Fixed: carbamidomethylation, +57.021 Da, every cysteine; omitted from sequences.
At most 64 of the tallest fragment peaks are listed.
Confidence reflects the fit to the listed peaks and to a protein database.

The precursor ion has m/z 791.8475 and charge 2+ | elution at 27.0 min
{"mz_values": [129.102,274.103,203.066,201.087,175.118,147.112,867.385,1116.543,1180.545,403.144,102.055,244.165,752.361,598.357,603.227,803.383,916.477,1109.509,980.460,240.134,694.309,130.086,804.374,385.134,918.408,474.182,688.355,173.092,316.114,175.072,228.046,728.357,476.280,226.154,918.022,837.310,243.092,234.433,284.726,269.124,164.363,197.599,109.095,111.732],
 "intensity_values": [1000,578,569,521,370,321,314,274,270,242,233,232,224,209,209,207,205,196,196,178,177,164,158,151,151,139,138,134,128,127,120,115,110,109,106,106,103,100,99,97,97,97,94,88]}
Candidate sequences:
  SDAEAEIDM[Oxidation]ENSKK 0.99
Modifications: oxidation on M9
Chemical formula: C62H103N17O29S
Monoisotopic mass: 1581.6828 Da
Precursor error: -1.5 ppm
Share of listed intensity explained: 68%
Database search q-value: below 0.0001
Source protein: Talin-2 (TLN2, Q9Y4G6)
Protein positions: 845-858
Protein's organism: Homo sapiens
Observed mass: 1581.680 Da
Order taken from the database: S1-D2, M9-E10, N11-K13
What each peak is: 102.055: E immonium, 129.102: y1-H2O, 130.086: y1-NH3, 147.112: y1, 173.092: int AE-CO, 175.072: a2, 201.087: int AE, 203.066: b2, 274.103: b3, 316.114: int DAE, 385.134: b4-H2O, 403.144: b4, 474.182: b5, 476.280: y4, 603.227: b6, 688.355: y6-CH4SO, 752.361: y6, 803.383: y7-CH4SO, 867.385: y7, 980.460: y8, 1109.509: y9, 1116.543: y10-CH4SO, 1180.545: y10

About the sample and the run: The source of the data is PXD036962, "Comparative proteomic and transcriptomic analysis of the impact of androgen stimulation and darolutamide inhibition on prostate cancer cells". Species of origin: Homo sapiens. The sample: strain: VCaP; material: prostate cancer cell line. The proteins were cleaved with trypsin. The spectra come from Q Exactive Plus, and fragmentation was by HCD.